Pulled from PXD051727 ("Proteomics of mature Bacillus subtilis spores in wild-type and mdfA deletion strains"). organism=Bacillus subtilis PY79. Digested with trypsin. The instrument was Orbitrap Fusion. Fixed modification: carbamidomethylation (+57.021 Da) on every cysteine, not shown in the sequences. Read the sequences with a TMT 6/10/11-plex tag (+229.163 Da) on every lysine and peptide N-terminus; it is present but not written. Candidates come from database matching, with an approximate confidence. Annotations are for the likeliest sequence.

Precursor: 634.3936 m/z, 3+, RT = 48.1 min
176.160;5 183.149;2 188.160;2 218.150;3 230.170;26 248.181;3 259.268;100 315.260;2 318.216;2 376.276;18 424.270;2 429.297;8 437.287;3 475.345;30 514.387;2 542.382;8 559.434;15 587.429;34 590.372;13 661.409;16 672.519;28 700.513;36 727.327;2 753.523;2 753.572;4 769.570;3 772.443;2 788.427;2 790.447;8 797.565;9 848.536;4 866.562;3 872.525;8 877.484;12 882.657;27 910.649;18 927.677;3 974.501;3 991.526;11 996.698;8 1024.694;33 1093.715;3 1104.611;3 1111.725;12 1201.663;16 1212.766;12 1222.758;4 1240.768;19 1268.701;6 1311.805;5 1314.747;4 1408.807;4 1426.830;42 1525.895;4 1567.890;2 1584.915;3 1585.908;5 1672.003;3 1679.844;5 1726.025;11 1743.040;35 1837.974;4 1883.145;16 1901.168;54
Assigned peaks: intact tag 230.170, y(1) 376.276, y(2) 475.345, a(1) 559.434, b(1) 587.429, y(3) 590.372, y(4) 661.409, a(2) 672.519, b(2) 700.513, a(3) 769.570, y(5)-H2O 772.443, y(5) 790.447, b(3) 797.565, y(6) 877.484, a(4) 882.657, b(4) 910.649, y(7)-NH3 974.501, y(7) 991.526, a(5) 996.698, b(5) 1024.694, b(6)-H2O 1093.715, y(8) 1104.611, b(6) 1111.725, y(9) 1201.663, a(7) 1212.766, b(7)-H2O 1222.758, b(7) 1240.768, b(8) 1311.805, y(10) 1314.747, b(9) 1426.830, b(10) 1525.895, p 1901.168
Putative IDs:
1) KLPLNSEADVK, probability 99%
Modified residues: only the fixed ones
Calculated mass: 1900.1602 Da
Share of listed intensity explained: 67%
Bonds covered: 10 of 10
Source protein: DNA topoisomerase 1 (topA, P39814)
Position in protein: 215-225
Measured neutral mass: 1900.159 Da
Residues whose order the peaks leave open: none